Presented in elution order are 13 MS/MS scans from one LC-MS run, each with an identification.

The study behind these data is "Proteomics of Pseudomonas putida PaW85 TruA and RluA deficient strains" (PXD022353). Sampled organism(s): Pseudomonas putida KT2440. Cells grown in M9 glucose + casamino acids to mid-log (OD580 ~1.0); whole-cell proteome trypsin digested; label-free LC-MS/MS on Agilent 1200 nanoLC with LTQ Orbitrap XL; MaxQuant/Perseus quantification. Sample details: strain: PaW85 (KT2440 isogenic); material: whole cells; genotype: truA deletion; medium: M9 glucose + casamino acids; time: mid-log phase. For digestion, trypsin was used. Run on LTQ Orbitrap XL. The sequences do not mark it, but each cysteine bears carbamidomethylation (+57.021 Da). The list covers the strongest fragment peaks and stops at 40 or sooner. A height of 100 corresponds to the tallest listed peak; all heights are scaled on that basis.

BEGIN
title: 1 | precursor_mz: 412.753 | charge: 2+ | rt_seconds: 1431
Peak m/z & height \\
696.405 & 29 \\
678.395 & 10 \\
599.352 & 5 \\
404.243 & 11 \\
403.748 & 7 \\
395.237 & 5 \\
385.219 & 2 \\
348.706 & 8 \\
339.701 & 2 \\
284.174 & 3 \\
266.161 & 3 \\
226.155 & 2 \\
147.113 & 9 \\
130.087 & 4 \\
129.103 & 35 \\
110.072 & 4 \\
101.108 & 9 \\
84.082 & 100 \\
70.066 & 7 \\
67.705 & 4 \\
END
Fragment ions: y1 +K 147.113; y2 +H 284.174; y3 +T 385.219; y5 +TL 599.352; y6 +P 696.405; y6^2 348.706; b2 +KP 226.155; b6 678.395; b6^2 339.701; y1-18 129.103; y1-17 130.087; y2-18 266.161; a1 101.108; prec-18^2 403.748; prec-17^2 404.243; imm(P) 70.066; imm(K-17) 84.082; imm(H) 110.072
Sequence: KPTLTHK
Certainty: confident
Modifications: none

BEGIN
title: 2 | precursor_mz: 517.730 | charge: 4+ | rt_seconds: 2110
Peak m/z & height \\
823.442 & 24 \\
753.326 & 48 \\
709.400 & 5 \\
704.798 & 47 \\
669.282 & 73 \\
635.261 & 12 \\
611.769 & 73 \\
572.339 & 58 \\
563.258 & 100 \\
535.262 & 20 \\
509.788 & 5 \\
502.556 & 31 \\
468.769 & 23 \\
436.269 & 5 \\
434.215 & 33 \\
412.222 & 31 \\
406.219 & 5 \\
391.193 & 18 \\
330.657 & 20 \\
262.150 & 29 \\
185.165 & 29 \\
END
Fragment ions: y2 +SR 262.150; y3 +E 391.193; y5 +ED 635.261; y10^2 611.769; y11^2 +D 669.282; y12^2 +A 704.798; y13^2 +P 753.326; y13^3 502.556; b4 434.215; b5 +E 563.258; b6^2 +P 330.657; a4 406.219; a5 535.262
Sequence: GRGYEPADSRQTDEDESR
Certainty: probable
Modifications: none

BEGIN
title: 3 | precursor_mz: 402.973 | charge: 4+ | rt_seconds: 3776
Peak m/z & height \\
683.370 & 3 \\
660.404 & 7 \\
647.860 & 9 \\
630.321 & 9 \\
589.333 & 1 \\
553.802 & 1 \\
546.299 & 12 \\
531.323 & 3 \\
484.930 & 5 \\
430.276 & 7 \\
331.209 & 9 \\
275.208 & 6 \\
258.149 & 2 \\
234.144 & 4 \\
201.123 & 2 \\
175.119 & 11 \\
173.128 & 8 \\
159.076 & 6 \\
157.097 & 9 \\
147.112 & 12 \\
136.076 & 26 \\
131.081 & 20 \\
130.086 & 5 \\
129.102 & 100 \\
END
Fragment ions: y1 +K 147.112; y2 +K 275.208; y6 660.404; y11^2 647.860; y12^2 +A 683.370; y13^3 +S 484.930; b2 +GV 157.097; y1-17 130.086; a2 129.102; internal SA-28 131.081; internal SA 159.076; internal IS-28 173.128; internal IS 201.123; imm(Y) 136.076
Sequence: GVSADRISYGNTIKK
Certainty: probable
Modifications: none

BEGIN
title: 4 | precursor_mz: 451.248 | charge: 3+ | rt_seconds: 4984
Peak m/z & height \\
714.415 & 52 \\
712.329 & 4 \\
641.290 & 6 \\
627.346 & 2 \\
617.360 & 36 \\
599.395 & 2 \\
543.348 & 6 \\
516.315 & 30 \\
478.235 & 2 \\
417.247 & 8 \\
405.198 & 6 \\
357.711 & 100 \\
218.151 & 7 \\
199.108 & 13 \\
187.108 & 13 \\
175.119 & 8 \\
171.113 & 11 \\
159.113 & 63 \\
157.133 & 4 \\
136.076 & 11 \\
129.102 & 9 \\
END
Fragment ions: y2 +AK 218.151; y4 +ME 478.235; y5 +Y 641.290; y6 +A 712.329; y7^2 +P 405.198; b5 543.348; y1-18 129.102; imm(Y) 136.076
Sequence: KLVTTPAYMEAK
Certainty: probable
Modifications: none
Further peaks fit a co-eluting peptide: SVPTVLER, charge 2, m/z 450.76; its peaks: y1 175.119; b2 187.108; y3 417.247; y4 516.315; y5 617.360; y6 714.415

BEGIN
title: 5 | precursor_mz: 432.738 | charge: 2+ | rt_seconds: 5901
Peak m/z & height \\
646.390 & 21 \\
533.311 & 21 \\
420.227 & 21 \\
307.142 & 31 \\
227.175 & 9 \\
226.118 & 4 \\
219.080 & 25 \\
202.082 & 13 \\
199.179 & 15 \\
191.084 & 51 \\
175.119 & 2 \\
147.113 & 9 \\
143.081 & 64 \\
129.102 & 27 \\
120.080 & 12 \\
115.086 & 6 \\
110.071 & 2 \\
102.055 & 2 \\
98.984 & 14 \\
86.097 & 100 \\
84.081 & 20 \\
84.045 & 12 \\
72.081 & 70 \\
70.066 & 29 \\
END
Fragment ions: y1 +K 147.113; y2 +C 307.142; y3 +I 420.227; y4 +I 533.311; y5 +I 646.390; b2 +SM 219.080; y1-18 129.102; a2 191.084; internal II-28 199.179; internal II 227.175; imm(K-17) 84.081; imm(L/I) 86.097
Sequence: SMIIICK
Certainty: confident
Modifications: only the fixed ones

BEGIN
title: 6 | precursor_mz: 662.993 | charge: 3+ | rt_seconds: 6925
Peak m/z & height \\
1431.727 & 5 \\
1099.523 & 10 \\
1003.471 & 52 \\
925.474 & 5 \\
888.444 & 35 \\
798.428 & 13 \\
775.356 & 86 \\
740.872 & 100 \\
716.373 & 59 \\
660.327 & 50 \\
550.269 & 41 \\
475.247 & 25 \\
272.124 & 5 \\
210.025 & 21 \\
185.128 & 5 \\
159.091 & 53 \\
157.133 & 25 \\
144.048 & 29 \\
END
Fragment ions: y4 475.247; y6 +GQ 660.327; y7 +D 775.356; y8 +I 888.444; y9 +D 1003.471; y16^2 925.474; b7 798.428; b9 +WD 1099.523; b9^2 550.269; imm(W) 159.091
Sequence: HKIFNASWDIDGQAQEK
Certainty: probable
Modifications: none

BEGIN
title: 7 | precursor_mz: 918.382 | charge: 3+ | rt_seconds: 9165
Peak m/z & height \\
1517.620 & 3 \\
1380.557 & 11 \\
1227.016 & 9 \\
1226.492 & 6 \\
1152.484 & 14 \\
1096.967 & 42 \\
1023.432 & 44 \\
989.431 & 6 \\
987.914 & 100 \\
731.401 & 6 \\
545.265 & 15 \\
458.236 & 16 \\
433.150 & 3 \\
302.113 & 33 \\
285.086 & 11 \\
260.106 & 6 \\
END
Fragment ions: y4 458.236; y5 +S 545.265; y9 989.431; y13 1380.557; y14 +H 1517.620; y18^2 987.914; y19^2 +A 1023.432; y20^2 +F 1096.967; b2 +WD 302.113; b3 +M 433.150; y21-17^2 1152.484; internal MQ 260.106
Sequence: WDMQFAPSICHGCSSGCNISPGER
Certainty: probable
Modifications: only the fixed ones

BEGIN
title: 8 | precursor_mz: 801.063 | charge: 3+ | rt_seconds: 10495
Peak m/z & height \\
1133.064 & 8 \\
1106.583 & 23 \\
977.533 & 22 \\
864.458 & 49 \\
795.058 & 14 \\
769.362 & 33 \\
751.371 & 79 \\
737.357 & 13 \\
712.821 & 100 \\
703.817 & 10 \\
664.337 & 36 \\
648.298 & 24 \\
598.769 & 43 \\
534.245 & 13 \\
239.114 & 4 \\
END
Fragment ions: y6 664.337; y7 +S 751.371; y8 +L 864.458; y9 +I 977.533; y10 +E 1106.583; b2 +HT 239.114; b9^2 534.245; b10^2 +E 598.769; b11^2 +V 648.298; b12^2 +E 712.821; b13^2 +I 769.362; b12-18^2 703.817; prec-18^3 795.058
Sequence: HTTQRQEADEVEILSGVFEGR
Certainty: probable
Modifications: none

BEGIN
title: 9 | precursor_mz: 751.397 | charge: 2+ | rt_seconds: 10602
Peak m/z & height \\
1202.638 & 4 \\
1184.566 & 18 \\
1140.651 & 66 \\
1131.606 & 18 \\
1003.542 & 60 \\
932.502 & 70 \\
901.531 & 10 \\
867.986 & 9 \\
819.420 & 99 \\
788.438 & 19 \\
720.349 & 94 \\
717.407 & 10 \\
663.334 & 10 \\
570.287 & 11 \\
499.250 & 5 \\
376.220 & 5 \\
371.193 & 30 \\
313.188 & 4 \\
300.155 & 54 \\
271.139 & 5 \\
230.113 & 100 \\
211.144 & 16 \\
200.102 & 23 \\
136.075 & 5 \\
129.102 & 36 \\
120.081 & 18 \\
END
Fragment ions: y4 376.220; y7 +SAE 663.334; y8 +G 720.349; y9 +V 819.420; y10 +I 932.502; y11 +A 1003.542; y12 +Q 1131.606; y13 +A 1202.638; b3 +ADI 300.155; b4 +A 371.193; b5 +Q 499.250; b6 +A 570.287; y1-18 129.102; internal AQ 200.102; internal AAS 230.113; internal AQA 271.139; internal IAQ 313.188
Sequence: ADIAQAIVGSAEAASK
Certainty: confident
Modifications: none

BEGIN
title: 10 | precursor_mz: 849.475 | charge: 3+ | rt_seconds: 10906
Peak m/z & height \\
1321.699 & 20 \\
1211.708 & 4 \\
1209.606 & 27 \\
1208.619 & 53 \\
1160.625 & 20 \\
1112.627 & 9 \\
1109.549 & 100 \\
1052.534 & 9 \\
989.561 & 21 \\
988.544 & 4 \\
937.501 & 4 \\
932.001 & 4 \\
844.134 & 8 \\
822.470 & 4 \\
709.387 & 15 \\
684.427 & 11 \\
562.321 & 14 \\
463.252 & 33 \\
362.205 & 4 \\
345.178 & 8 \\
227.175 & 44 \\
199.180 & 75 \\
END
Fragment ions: y3 +NTK 362.205; y4 +T 463.252; y5 +V 562.321; y6 +F 709.387; y7 +L 822.470; y8 +D 937.501; y9 +D 1052.534; y10 +G 1109.549; y11 +V 1208.619; y12 +L 1321.699; y17^2 932.001; y18^2 +I 988.544; y21^2 +TDK 1160.625; b2 +IL 227.175; b6 684.427; y3-17 345.178; a2 199.180
Sequence: ILTDKIGEKVQLVGDDLFVTNTK
Certainty: confident
Modifications: none

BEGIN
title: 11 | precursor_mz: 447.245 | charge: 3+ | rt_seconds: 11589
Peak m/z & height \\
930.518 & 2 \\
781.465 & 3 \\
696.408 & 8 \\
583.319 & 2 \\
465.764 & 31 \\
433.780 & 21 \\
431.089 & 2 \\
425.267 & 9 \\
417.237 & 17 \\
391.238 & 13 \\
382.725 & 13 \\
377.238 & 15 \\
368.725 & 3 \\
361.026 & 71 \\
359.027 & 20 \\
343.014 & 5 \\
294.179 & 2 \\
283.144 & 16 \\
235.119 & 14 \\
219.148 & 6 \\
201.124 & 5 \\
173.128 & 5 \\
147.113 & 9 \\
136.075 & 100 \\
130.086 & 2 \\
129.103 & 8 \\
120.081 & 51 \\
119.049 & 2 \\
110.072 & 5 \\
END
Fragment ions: y1 +K 147.113; y2 +F 294.179; y5 +FAA 583.319; y6 +L 696.408; y7^2 +H 417.237; y8 +P 930.518; y8^2 465.764; y1-18 129.103; y1-17 130.086; a2 283.144; internal PH 235.119; imm(H) 110.072; imm(F) 120.081; imm(Y) 136.075
Sequence: YFVPHLFAAFK
Certainty: confident
Modifications: none

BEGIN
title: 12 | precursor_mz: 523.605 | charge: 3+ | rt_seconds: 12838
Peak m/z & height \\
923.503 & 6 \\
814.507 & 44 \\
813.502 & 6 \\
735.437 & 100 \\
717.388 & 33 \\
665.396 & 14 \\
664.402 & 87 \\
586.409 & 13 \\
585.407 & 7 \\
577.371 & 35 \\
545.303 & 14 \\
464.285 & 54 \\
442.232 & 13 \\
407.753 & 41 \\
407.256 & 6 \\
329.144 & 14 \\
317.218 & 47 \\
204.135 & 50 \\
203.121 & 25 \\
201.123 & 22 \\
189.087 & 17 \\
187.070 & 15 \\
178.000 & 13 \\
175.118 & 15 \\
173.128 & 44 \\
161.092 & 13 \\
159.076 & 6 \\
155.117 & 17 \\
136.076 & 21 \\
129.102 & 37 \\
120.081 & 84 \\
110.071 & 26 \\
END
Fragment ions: y2 +GK 204.135; y3 +L 317.218; y4 +F 464.285; y5 +L 577.371; y6 +S 664.402; y7 +A 735.437; y9 +GM 923.503; b2 +TS 189.087; y1-18 129.102; b4-18 329.144; b5-18 442.232; a2 161.092; internal SA 159.076; internal SI-28 173.128; internal GE 187.070; internal SI 201.123; imm(F) 120.081
Sequence: TSASIGEGMASLFLGK
Certainty: confident
Modifications: none

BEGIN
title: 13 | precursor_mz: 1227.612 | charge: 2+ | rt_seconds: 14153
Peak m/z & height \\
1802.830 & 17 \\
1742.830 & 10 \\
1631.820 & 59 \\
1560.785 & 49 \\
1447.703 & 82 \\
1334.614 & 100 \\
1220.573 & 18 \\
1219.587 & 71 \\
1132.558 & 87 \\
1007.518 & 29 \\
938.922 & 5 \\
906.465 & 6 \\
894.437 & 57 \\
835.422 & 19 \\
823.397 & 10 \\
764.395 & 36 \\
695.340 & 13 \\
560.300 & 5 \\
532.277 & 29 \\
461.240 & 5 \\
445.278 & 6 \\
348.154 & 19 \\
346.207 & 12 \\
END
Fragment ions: y3 +AQK 346.207; y4 +V 445.278; y5 +D 560.300; y7 +GF 764.395; y8 +A 835.422; y9 +A 906.465; y11 +PE 1132.558; y12 +S 1219.587; y13 +D 1334.614; y14 +I 1447.703; y15 +L 1560.785; y16 +A 1631.820; b4 461.240; b5 +A 532.277; b6 +Y 695.340; b7 +Q 823.397; b8 +A 894.437; b9 +L 1007.518; y17-17 1742.830; internal FEA 348.154
Sequence: ALFEAYQALIDSPEAAGFDVAQK
Certainty: confident
Modifications: none